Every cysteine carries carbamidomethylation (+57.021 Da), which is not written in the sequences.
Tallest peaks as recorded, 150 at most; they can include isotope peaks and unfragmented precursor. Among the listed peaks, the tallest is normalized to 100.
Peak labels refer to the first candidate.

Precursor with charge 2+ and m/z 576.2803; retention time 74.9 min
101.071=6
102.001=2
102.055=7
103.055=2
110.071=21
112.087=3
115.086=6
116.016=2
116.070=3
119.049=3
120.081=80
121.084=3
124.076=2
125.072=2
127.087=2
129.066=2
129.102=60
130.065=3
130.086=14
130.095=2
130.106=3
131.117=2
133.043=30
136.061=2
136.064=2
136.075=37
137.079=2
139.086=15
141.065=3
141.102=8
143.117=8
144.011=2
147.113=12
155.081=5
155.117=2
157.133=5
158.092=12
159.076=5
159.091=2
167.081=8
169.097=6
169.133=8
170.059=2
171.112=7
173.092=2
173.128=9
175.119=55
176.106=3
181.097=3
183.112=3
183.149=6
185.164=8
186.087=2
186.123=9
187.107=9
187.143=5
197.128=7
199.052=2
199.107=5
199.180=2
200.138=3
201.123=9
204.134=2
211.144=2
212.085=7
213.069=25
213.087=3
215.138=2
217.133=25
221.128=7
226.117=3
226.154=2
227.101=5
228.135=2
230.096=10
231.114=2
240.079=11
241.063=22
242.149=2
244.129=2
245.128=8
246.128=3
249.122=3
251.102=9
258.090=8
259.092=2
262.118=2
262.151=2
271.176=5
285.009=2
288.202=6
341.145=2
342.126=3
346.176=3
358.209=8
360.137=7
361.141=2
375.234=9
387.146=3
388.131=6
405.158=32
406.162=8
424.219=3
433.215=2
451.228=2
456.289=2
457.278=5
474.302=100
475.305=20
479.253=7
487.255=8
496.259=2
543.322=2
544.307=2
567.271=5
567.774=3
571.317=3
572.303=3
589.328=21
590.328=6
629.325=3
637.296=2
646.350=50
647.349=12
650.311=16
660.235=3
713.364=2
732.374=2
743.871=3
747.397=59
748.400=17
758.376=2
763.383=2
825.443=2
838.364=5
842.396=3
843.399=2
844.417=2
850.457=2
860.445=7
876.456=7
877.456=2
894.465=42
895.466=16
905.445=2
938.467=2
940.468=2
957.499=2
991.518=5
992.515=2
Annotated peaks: 112.087 R-NH3 immonium, 120.081 F immonium, 121.084 F immonium M+1, 133.043 a1+, 141.065 internal TG-H2O, 158.092 y1-NH3+, 159.076 internal TG, 169.097 internal VS-H2O, 173.128 internal SI-CO, 175.119 y1+, 183.112 internal SI-H2O, 187.107 internal VS, 201.123 internal SI, 217.133 internal PF-CO, 221.128 internal FT-CO, 230.096 a2+, 231.114 internal FT-H2O, 240.079 b2-H2O+, 245.128 internal PF, 249.122 internal FT, 258.090 b2+, 259.092 b2+ M+1, 271.176 y2-NH3+, 288.202 y2+, 346.176 internal PFT, 358.209 y3-NH3+, 375.234 y3+, 387.146 b3-H2O+, 405.158 b3+, 406.162 b3+ M+1, 456.289 y4-H2O+, 457.278 y4-NH3+, 474.302 y4+, 475.305 y4+ M+1, 487.255 y9-H2O++, 496.259 y9++, 567.271 parent-H2O++, 567.774 parent-H2O++ M+1, 571.317 y5-H2O+, 572.303 y5-NH3+, 589.328 y5+, 590.328 y5+ M+1, 629.325 y6-NH3+, 646.350 y6+, 647.349 y6+ M+1, 747.397 y7+, 748.400 y7+ M+1, 876.456 y8-H2O+, 877.456 y8-H2O+ M+1, 894.465 y8+, 895.466 y8+ M+1, 991.518 y9+, 992.515 y9+ M+1
Top hit: CPFTGN[+0.9840]VSIR
Est. probability: 0.99
Modifications: deamidation on N6
Chemical formula: C49H78N14O16S
Calculated mass: 1150.5441 Da
Backbone bonds with an ion: 9 of 9
Organism: Homo sapiens

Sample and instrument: In terms of species, the sample is from Homo sapiens. Experimental condition: material: fibroblast cells; treatment: interleukin 1-beta; extract: nuclear protein fraction; method: data-dependent LC-MS/MS, Q Exactive, label-free. Digestion: trypsin. Note that fragmentation was by HCD.